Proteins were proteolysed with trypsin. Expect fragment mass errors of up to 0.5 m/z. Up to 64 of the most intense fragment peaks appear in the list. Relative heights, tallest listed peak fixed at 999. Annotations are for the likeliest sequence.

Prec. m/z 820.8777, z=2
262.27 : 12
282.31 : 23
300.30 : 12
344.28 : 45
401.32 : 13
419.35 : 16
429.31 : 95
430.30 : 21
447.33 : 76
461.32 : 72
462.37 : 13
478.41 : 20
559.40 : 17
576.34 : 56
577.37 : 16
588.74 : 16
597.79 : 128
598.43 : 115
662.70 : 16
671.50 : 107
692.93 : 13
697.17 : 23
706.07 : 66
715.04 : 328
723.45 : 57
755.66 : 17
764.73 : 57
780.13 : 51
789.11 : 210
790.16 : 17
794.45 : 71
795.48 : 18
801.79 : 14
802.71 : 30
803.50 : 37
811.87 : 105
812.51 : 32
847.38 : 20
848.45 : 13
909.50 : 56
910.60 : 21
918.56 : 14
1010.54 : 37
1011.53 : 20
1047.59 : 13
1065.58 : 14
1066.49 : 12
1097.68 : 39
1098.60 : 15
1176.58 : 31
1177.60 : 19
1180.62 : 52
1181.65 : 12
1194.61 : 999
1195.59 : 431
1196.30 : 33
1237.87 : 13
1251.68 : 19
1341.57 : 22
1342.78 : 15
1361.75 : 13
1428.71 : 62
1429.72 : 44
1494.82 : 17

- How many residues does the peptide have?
  15 residues in total.

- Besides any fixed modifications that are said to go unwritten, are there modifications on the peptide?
  Affirmative: oxidation on M4.

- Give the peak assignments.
  1194.61 -> y11, 1195.59 -> y11+i, 715.04 -> y13^2, 597.79 -> y11^2, 671.50 -> y12^2, 811.87 -> prec-H2O^2, 429.31 -> b4-H2O, 447.33 -> b4, 461.32 -> y4, 794.45 -> y7, 706.07 -> y13-H2O^2, 1428.71 -> y13, 723.45 -> y6, 909.50 -> y8, 576.34 -> y5, 1180.62 -> b11, 1429.72 -> y13+i, 1097.68 -> y10, 1010.54 -> y9, 1176.58 -> y11-H2O, 282.31 -> b3-H2O, 1341.57 -> y12, 910.60 -> y8+i, 847.38 -> b8, 1011.53 -> y9+i, 1251.68 -> b12, 795.48 -> y7+i, 577.37 -> y5+i, 1098.60 -> y10+i, 918.56 -> b9, 1065.58 -> b10, 1047.59 -> b10-H2O, 462.37 -> y4+i, 848.45 -> b8+i, 262.27 -> y2, 1181.65 -> b11+i

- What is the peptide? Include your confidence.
  IVSM(+15.99)PSTDAFDAQDK
Confidence in the match: 0.99
Could also be: none in contention